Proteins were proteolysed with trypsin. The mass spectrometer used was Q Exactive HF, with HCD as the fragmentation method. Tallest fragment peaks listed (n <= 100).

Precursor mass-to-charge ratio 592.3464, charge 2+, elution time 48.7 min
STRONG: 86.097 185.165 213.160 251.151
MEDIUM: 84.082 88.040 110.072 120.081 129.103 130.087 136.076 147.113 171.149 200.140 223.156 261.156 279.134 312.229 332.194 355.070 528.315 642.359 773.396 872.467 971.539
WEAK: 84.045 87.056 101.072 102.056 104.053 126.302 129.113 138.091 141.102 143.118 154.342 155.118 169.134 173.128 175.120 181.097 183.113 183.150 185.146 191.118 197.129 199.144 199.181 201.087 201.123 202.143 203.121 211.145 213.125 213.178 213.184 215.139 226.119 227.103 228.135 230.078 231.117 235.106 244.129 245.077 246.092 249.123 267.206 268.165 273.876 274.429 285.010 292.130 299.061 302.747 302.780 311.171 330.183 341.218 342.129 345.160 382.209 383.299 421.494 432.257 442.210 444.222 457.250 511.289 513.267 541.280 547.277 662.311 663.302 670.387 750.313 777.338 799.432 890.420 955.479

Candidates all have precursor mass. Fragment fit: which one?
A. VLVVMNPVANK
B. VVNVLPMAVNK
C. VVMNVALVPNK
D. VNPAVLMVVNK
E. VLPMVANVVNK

A; VLVVMNPVANK.

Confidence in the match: near certain, 99%
What each peak is: imm. K-NH3 = 84.082; imm. L/I = 86.097; imm. N = 87.056; imm. M = 104.053; y1-H2O = 129.103; y1-NH3 = 130.087; y1 = 147.113; internal PV-CO = 169.134; internal VV-CO = 171.149; a2 = 185.165; internal PV = 197.129; internal VV = 199.144; internal VM-CO = 203.121; b2 = 213.160; internal VM = 231.117; y2-NH3 = 244.129; internal MN = 246.092; y2 = 261.156; internal PVA = 268.165; internal NPV = 311.171; b3 = 312.229; internal VVM = 330.183; y3 = 332.194; internal VMN = 345.160; internal NPVA = 382.209; internal VMNP = 442.210; y5-NH3 = 511.289; y5 = 528.315; y6 = 642.359; y7 = 773.396; y8 = 872.467; y9 = 971.539